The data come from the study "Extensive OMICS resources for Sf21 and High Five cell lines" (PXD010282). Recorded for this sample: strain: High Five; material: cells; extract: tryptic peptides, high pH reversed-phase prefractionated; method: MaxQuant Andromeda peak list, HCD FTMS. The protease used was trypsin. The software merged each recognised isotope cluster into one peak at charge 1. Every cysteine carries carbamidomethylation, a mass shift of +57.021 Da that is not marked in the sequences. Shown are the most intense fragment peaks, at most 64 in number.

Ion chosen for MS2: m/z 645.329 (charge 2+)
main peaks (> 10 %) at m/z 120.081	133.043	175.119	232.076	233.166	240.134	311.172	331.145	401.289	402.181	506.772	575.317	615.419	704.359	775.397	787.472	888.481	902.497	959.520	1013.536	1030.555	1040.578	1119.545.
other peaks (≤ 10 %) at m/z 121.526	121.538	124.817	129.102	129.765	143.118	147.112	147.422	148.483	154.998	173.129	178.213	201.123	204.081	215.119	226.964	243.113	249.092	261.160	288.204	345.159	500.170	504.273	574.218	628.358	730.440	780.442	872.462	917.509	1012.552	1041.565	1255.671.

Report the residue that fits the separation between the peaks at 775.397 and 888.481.
The match is leucine or isoleucine (L/I): gap 113.084, residue mass 113.084.

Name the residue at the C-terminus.
Arginine (R).

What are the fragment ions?
mz,ion
175.12,y1
288.20,y2
575.32,y5
704.36,y6
775.40,y7
888.48,y8
959.52,y9
1119.55,y10
331.15,b3
402.18,b4
143.12,a2
173.13,int. SL-CO
201.12,int. SL
204.08,int. CA-CO
232.08,int. CA
345.16,int. LCA
133.04,imm. C(cam)

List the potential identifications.
GLCAIAQ(deam)AESLR - 0.99

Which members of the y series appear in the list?
y1, y2, y5, y6, y7, y8, y9 and y10.

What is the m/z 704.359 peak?
m/z 704.359 is y6: the last 6 residues (QAESLR), charge 1+.

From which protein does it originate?
40S ribosomal protein S3 (Q95V36, Spodoptera frugiperda), residues 96 to 107; number of other genes with the same peptide: 3.

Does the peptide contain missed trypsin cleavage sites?
Count: 0.